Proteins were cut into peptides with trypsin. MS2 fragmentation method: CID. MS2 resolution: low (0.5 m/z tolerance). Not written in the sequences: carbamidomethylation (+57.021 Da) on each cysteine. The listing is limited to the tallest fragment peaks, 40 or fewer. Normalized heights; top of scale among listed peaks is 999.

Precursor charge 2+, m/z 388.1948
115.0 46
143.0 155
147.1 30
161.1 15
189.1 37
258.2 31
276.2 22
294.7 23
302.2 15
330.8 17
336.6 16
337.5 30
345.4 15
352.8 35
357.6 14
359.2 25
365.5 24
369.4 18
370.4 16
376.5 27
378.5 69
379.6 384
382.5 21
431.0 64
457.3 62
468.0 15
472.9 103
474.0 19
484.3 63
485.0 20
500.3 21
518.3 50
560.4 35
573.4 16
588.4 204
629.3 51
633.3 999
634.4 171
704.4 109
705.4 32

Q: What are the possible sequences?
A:
1) AADELEK (confidence 0.95)

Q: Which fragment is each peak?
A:
115.0,a2
143.0,b2
147.1,y1
276.2,y2
352.8,y6++
359.2,a4
379.6,p-H2O++
518.3,y4
629.3,b6
633.3,y5
634.4,y5 iso1
704.4,y6
705.4,y6 iso1